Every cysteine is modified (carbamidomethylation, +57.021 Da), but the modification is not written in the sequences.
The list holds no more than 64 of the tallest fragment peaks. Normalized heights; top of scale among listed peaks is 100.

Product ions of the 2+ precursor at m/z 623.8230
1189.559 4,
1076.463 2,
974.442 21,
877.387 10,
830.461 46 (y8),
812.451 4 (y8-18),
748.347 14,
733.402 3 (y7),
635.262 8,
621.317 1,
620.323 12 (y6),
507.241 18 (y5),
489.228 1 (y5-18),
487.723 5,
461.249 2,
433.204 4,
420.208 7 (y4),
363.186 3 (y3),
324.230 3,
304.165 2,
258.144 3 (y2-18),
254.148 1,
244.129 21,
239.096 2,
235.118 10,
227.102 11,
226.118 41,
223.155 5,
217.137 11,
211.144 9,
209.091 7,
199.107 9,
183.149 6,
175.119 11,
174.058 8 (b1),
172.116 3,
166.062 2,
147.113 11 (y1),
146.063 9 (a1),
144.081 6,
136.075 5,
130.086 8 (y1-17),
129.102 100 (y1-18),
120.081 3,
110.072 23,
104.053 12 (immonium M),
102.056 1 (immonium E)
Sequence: [Acetyl]-MDKPLLSGSEK
Posterior probability: 99%
Modified residues: acetylation on the N-terminus
Formula: C53H91N13O19S
Calculated monoisotopic mass: 1245.6275 Da
Explained intensity: 49%
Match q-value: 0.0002
Neutral mass: 1245.631 Da
Residues whose order the peaks leave open: D2-K3, S9-E10

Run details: The sample was sourced from Arabidopsis thaliana. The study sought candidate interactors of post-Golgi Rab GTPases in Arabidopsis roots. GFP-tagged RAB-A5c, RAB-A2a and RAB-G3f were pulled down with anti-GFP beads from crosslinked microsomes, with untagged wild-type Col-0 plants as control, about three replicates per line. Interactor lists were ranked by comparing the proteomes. Recorded for this sample: strain: Col-0; material: roots; treatment: naphthyl acetic acid; dose: 5 µM; time: 3 days after treatment (17 days growth); medium: 0.3x Murashige and Skoog, 1% sucrose, liquid; extract: anti-GFP co-immunoprecipitation of crosslinked microsomes. The proteins were cleaved with trypsin. The mass spectrometer was Q Exactive.